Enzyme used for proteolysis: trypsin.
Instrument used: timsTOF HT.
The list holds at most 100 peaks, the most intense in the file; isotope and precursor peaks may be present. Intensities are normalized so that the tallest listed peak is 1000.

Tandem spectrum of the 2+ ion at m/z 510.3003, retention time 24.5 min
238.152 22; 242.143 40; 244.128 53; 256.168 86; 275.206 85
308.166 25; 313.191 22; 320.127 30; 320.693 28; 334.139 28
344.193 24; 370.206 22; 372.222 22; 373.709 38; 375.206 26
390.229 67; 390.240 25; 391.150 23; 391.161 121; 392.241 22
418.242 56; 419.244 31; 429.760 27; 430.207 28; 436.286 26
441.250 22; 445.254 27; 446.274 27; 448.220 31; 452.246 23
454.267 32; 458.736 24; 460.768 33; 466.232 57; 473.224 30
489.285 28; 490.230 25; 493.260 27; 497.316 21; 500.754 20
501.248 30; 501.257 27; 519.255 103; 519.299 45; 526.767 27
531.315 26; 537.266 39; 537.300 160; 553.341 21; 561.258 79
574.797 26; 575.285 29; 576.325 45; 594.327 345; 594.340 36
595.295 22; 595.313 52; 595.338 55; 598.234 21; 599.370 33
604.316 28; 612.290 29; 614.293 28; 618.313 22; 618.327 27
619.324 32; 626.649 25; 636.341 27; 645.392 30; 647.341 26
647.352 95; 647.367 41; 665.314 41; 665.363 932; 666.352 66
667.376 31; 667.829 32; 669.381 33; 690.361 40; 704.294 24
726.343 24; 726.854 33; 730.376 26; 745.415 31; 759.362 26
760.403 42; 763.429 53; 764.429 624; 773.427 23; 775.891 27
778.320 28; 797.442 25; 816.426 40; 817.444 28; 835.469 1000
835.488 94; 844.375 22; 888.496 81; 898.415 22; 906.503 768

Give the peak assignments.
y2 275.206
y3 390.240
y4 537.300
y5 594.327
y6 665.363
y7 764.429
y8 835.469
y8++ 418.242
y9 906.503
b3 256.168
y3-H2O 372.222
y4-H2O 519.299
y5-H2O 576.325
y6-H2O 647.352
y7-H2O++ 373.709
y8-H2O 817.444
y9-H2O 888.496
b3-H2O 238.152
int(DK) 244.128
int(GFD) 320.127
int(VAGF) 375.206
int(AGFD) 391.161
int(GFDK) 448.220

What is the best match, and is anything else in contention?
IAAVAGFDKK, probability 99%

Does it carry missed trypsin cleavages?
It contains 1, located after K9.